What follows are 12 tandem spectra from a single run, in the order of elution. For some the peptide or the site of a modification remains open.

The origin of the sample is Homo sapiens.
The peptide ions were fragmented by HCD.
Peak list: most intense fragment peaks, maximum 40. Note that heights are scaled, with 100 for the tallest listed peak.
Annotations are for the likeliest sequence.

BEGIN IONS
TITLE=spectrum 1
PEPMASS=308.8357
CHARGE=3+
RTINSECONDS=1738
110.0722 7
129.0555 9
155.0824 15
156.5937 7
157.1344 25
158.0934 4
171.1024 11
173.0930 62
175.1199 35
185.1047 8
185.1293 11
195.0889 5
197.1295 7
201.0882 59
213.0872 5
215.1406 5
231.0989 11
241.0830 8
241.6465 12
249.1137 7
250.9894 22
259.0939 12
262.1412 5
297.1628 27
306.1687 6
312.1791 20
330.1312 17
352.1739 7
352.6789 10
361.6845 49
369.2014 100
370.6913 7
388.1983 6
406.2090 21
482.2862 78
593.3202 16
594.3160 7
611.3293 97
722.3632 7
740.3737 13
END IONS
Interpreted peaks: y1 +R at 175.1199, y2 +H at 312.1791, y2^2+ at 156.5937, y3 +G at 369.2014, y3^2+ at 185.1047, y4 +L at 482.2862, y4^2+ at 241.6465, y5 +E at 611.3293, y5^2+ at 306.1687, y6 +E at 740.3737, y6^2+ at 370.6913, y7^2+ +A at 406.2090, b2 +LA at 185.1293, y1-17 at 158.0934, y3-17 at 352.1739, y5-18 at 593.3202, y5-18^2+ at 297.1628, y6-18 at 722.3632, y6-18^2+ at 361.6845, a2 at 157.1344, internal AE-28 at 173.0930, internal GH at 195.0889, internal AE at 201.0882, internal EE-28 at 231.0989, internal EE-18 at 241.0830, internal EE at 259.0939, internal AEE at 330.1312, imm(H) at 110.0722
Rank 1: LAEELGHR 99%

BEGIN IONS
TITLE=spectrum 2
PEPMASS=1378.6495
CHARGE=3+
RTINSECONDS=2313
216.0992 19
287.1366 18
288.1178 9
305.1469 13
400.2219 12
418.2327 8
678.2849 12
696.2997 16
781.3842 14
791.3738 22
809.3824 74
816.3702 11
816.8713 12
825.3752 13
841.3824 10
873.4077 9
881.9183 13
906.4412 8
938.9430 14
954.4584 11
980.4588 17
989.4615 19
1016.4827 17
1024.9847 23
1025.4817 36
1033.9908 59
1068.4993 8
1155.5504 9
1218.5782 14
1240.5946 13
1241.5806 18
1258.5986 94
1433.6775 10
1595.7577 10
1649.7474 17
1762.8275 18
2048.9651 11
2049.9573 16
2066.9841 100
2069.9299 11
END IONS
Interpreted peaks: y3 +NTA at 305.1469, y4 +L at 418.2327, y12 at 1258.5986, y15 +SHL at 1595.7577, b17 at 2066.9841, b17^2+ at 1033.9908, b19^2+ +EN at 1155.5504, y3-18 at 287.1366, y3-17 at 288.1178, y4-18 at 400.2219, y12-18 at 1240.5946, y12-17 at 1241.5806, b17-18 at 2048.9651, b17-17 at 2049.9573, b17-18^2+ at 1024.9847, b17-17^2+ at 1025.4817, internal SQ at 216.0992
Rank 1: AYSALSHPYFQDLERC(+57.02)KENLDSHLPPSQNTSELNTA as its M+1 isotope 30%; or AYSALSHPYFQDLERC(+57.02)KEN(+0.98)LDSHLPPSQNTSELNTA 20%; or AYSALSHPYFQ(+0.98)DLERC(+57.02)KENLDSHLPPSQNTSELNTA 5%

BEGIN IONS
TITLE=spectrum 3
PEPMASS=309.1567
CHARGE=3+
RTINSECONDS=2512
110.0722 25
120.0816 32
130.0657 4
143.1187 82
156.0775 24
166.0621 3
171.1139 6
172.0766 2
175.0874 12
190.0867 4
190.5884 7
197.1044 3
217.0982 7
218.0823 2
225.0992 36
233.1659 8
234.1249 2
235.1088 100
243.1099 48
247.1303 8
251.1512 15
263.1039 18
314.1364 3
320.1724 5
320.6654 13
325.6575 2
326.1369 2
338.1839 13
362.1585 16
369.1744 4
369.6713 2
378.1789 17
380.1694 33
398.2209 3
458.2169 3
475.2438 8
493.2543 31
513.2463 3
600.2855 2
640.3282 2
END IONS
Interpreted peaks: y1 +H at 156.0775, y2 +S at 243.1099, y3 +H at 380.1694, y3^2+ at 190.5884, y4 +L at 493.2543, y4^2+ at 247.1303, y5 +F at 640.3282, y5^2+ at 320.6654, y6^2+ +D at 378.1789, b2 +GL at 171.1139, y2-18 at 225.0992, y3-18 at 362.1585, y4-18 at 475.2438, y6-18^2+ at 369.1744, a2 at 143.1187, internal DF-28 at 235.1088, internal LH at 251.1512, internal DF at 263.1039, internal LHS-18 at 320.1724, internal LHS at 338.1839, internal FLH at 398.2209, internal DFLH at 513.2463, imm(H) at 110.0722, imm(F) at 120.0816
Rank 1: GLDFLHSH 99%

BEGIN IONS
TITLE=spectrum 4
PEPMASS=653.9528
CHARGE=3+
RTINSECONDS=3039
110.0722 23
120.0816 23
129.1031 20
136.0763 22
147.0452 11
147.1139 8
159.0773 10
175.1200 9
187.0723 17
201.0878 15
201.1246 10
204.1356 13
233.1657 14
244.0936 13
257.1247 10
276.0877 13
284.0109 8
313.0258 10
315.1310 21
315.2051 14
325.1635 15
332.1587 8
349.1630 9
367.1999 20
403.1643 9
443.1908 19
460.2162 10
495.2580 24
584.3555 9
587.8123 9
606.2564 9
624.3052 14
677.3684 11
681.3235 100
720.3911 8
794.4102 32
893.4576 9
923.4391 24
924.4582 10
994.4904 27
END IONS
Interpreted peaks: y1 +K at 147.1139, y2 +G at 204.1356, y3 +Y at 367.1999, y5 +GA at 495.2580, y6 +E at 624.3052, y7 +G at 681.3235, y8 +I at 794.4102, y10 +AE at 994.4904, y1-18 at 129.1031, y7-18^2+ at 332.1587, internal GE-28 at 159.0773, internal GE at 187.0723, internal AE at 201.0878, internal GEG at 244.0936, internal QQ at 257.1247, internal GEGA at 315.1310, imm(Y) at 136.0763
Rank 1: (+43.01)-DQQYEC(+57.02)VAEIGEGAYGK 99%

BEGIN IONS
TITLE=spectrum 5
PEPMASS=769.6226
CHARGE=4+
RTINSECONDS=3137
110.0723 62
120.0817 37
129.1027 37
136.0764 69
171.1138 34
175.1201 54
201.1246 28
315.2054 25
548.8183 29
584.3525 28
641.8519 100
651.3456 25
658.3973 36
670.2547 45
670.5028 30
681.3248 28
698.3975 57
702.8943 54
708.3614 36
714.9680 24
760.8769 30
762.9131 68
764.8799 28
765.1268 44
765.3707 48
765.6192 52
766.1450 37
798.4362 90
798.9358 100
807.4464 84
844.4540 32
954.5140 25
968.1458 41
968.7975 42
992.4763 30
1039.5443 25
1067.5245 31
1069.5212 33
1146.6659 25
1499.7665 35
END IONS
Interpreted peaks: y1 +R at 175.1201, y10^2+ at 548.8183, y12^2+ +GE at 641.8519, y13^2+ +I at 698.3975, y14^2+ +E at 762.9131, y15^2+ +A at 798.4362, b2 +GL at 171.1138, parent-18^4+ at 765.1268, parent-17^4+ at 765.3707, imm(F) at 120.0817, imm(Y) at 136.0764, parent-17^4+ iso1 at 765.6192, y15^2+ iso1 at 798.9358
Rank 1: GLC(+57.02)RADQQYEC(+57.02)VAEIGEGAYGKVFKAR 90%

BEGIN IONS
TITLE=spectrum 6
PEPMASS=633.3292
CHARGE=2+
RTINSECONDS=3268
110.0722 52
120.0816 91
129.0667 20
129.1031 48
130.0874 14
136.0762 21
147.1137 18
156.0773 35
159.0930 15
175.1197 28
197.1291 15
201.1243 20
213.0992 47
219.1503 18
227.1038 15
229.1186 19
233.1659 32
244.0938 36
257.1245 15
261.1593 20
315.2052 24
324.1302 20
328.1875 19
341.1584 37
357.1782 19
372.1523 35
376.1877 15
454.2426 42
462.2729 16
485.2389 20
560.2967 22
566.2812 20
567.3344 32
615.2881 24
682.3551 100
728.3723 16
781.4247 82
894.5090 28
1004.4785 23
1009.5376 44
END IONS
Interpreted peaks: y1 +H at 156.0773, y2 +G at 213.0992, y3 +Q at 341.1584, y4 +L at 454.2426, y6 +DI at 682.3551, y7 +V at 781.4247, y8 +L at 894.5090, y9 +D at 1009.5376, b2 +GA at 129.0667, b3 +Q at 257.1245, b4 +D at 372.1523, b5 +L at 485.2389, y3-17 at 324.1302, y10-18^2+ at 560.2967, internal DL-28 at 201.1243, internal DL at 229.1186, internal QD at 244.0938, internal DLV at 328.1875, internal QDL at 357.1782, imm(H) at 110.0722
Rank 1: GAQDLVDILQGH 99%

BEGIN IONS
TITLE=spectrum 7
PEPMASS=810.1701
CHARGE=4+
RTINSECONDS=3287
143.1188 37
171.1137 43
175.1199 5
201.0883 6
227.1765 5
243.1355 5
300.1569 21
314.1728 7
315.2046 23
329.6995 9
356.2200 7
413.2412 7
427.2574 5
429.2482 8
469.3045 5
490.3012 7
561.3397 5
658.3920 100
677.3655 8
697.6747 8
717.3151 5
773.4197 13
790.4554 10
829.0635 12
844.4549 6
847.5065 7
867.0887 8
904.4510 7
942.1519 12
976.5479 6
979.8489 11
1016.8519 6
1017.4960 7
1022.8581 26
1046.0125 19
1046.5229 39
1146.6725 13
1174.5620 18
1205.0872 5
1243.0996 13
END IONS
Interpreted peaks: y19^2+ at 1046.0125, y19^3+ at 697.6747, y22^2+ +GAE at 1174.5620, y23^2+ +H at 1243.0996, y23^3+ at 829.0635, y25^3+ +LL at 904.4510, y26^3+ +L at 942.1519, y27^3+ +L at 979.8489, y28^3+ +E at 1022.8581, b2 +VA at 171.1137, b3 +E at 300.1569, b4 +L at 413.2412, a2 at 143.1188, internal AE at 201.0883, internal LL at 227.1765, internal EL at 243.1355, internal AEL at 314.1728, internal ELL at 356.2200, internal AELL at 427.2574, internal ELLL at 469.3045, y19^2+ iso1 at 1046.5229
Rank 1: VAELLLLHGAEPNC(+57.02)ADPATLTRPVHDAARE as its M+1 isotope 90%

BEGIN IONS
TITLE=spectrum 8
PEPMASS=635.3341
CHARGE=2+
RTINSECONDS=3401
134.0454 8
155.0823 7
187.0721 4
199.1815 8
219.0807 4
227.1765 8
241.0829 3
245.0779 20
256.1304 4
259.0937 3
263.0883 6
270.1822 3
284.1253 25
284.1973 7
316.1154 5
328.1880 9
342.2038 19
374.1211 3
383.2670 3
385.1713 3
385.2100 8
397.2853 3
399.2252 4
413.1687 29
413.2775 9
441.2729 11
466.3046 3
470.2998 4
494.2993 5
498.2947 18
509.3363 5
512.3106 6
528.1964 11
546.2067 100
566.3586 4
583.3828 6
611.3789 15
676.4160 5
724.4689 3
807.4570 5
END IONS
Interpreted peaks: y1 +D at 134.0454, y2 +E at 263.0883, y5 +PGE at 546.2067, b2 +IL at 227.1765, b3 +D at 342.2038, b4 +V at 441.2729, b6 +IG at 611.3789, b7 +L at 724.4689, y2-18 at 245.0779, y3-18 at 374.1211, y5-18 at 528.1964, a2 at 199.1815, a4 at 413.2775, a6 at 583.3828, internal PG at 155.0823, internal GE at 187.0721, internal EE-18 at 241.0829, internal EE at 259.0937, internal VIG at 270.1822, internal PGE at 284.1253, internal IGL at 284.1973, internal GEE at 316.1154, internal LDV at 328.1880, internal VIGL at 383.2670, internal DVIG at 385.2100, internal PGEE at 413.1687
Rank 1: ILDVIGLPGEED 99%

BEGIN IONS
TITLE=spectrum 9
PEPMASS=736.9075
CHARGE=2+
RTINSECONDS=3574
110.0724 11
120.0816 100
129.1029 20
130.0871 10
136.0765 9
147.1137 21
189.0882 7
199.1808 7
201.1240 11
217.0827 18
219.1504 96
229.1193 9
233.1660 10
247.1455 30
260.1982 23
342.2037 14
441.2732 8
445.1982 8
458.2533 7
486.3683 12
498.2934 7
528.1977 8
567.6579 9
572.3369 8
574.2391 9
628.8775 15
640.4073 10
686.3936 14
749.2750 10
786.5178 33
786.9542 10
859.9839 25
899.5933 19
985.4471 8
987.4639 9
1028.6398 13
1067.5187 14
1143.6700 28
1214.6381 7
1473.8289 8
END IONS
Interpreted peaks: y1 +K at 147.1137, y2 +L at 260.1982, y4 +LL at 486.3683, y7 +GKD at 786.5178, y8 +L at 899.5933, y9 +E at 1028.6398, y10 +D at 1143.6700, y10^2+ at 572.3369, y11^2+ +I at 628.8775, y12^2+ +D at 686.3936, b2 +TD at 217.0827, b4 +ID at 445.1982, b5 +E at 574.2391, b9 at 987.4639, y1-18 at 129.1029, y1-17 at 130.0871, a2 at 189.0882, internal DLL at 342.2037
Rank 1: TDIDELGKDLLLK 90%

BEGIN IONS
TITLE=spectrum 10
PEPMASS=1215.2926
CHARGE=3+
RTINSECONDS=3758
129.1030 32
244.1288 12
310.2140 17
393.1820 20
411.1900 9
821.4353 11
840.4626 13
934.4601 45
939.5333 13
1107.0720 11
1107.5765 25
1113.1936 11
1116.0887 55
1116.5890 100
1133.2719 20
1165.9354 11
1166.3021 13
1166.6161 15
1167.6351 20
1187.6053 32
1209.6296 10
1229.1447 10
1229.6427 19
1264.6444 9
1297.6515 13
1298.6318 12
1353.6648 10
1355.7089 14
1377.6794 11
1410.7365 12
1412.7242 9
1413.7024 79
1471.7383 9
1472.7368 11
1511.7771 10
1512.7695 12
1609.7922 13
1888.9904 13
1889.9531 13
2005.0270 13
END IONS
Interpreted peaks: y3 +KDM at 393.1820, y8 at 934.4601, y11 +PGV at 1187.6053, y13 +PE at 1413.7024, y14 +V at 1512.7695, b7 at 840.4626, b8 +V at 939.5333, b11 +DQD at 1297.6515, b12 +L at 1410.7365, b13 +T at 1511.7771, b16 +TYL at 1888.9904, b19^2+ +DKV at 1116.0887, b21^2+ +PE at 1229.1447, b24^2+ +PGV at 1355.7089, y12-18 at 1298.6318, b3-18 at 310.2140, b19-17^2+ at 1107.5765, internal DK at 244.1288, b19^2+ iso1 at 1116.5890, b21^2+ iso1 at 1229.6427
Rank 1: LTLVFEHVDQDLTTYLDKVPEPGVPTETIKDM 90%

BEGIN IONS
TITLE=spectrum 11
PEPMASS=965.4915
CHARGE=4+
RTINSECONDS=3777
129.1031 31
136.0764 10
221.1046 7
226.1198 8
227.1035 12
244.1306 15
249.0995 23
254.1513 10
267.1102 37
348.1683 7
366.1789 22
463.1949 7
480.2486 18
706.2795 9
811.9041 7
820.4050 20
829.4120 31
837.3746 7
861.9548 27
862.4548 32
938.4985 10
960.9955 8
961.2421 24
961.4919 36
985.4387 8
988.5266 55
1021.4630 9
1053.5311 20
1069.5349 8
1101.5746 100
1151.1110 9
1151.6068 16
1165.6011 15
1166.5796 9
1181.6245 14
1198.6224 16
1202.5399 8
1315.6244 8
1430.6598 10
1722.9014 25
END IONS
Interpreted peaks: y7 at 938.4985, y8 +D at 1053.5311, y9 +K at 1181.6245, y14 at 1722.9014, y14^2+ at 861.9548, y17^2+ +PGV at 988.5266, y19^2+ +PE at 1101.5746, y20^2+ +V at 1151.1110, b2 +EH at 267.1102, b3 +V at 366.1789, b7 at 837.3746, b10 +TTY at 1202.5399, b11 +L at 1315.6244, b12 +D at 1430.6598, b14^2+ +KV at 829.4120, b2-18 at 249.0995, b3-18 at 348.1683, b4-18 at 463.1949, b6-18 at 706.2795, b9-18 at 1021.4630, b14-18^2+ at 820.4050, parent-18^4+ at 960.9955, parent-17^4+ at 961.2421, internal PE at 227.1035, internal DK at 244.1306, internal PGV at 254.1513, internal PEPGV at 480.2486, imm(Y) at 136.0764, y14^2+ iso1 at 862.4548, parent-17^4+ iso1 at 961.4919, y20^2+ iso1 at 1151.6068
Rank 1: EHVDQDLTTYLDKVPEPGVPTETIKDMMFQLLR 90%

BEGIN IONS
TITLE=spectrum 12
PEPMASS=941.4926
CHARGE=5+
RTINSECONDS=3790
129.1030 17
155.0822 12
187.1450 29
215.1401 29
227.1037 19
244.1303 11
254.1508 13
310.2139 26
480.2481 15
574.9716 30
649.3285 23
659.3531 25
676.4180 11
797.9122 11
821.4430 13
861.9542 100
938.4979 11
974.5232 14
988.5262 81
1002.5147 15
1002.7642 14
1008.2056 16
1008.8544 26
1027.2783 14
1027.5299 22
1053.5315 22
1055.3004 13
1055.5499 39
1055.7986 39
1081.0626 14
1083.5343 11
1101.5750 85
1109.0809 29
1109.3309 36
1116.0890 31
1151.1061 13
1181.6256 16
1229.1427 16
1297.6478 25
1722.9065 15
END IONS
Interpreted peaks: y5 at 676.4180, y7 +MM at 938.4979, y8 +D at 1053.5315, y9 +K at 1181.6256, y14 at 1722.9065, y14^2+ at 861.9542, y14^3+ at 574.9716, y17^2+ +PGV at 988.5262, y17^3+ at 659.3531, y19^2+ +PE at 1101.5750, y20^2+ +V at 1151.1061, y25^3+ at 974.5232, y26^3+ +T at 1008.2056, b2-18 at 254.1508, internal PG at 155.0822, internal LT-28 at 187.1450, internal LT at 215.1401, internal PE at 227.1037, internal DK at 244.1303, internal PEPGV at 480.2481
Rank 1: (+42.01)-TKLTLVFEHVDQDLTTYLDKVPEPGVPTETIKDMMFQLLR 90%